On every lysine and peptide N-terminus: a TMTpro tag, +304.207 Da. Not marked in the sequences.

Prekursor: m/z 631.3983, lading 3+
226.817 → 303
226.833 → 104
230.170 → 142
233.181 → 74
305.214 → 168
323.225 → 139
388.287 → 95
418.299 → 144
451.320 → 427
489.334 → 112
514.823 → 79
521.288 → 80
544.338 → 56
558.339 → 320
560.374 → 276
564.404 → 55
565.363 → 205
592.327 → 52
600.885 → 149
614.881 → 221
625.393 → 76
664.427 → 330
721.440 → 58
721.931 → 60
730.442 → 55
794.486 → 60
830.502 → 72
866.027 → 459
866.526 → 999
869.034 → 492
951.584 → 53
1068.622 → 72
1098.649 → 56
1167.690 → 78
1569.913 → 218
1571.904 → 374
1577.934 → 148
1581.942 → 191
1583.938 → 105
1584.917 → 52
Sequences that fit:
1. GKFSSIVNK - 99%
Error: +1.0 ppm
Protein: Uncharacterized protein (Bd0641, Q6MQ44)
Protein positions: 267-275
Organism: Bdellovibrio bacteriovorus
Precursor neutral mass: 1891.173 Da
Ions assigned: tag ion (305.21); y1 (451.32); b4^2+ (514.82); b5^2+ (558.34); y2 (565.36); b6^2+ (614.88); parent-18^3+ (625.39); y3 (664.43); b8^2+ (721.44); y6 (951.58); y7 (1098.65)

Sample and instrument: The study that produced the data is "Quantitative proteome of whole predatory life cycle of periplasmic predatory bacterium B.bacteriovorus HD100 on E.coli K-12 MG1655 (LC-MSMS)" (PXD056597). The sample was taken from Bdellovibrio bacteriovorus HD100. Conditions of this sample: strain: HD100 and K-12 MG1655; material: cell pellet; genotype: wild type; medium: Ca/HEPES buffer. Protease used: trypsin. Spectra were acquired on Orbitrap Fusion Lumos.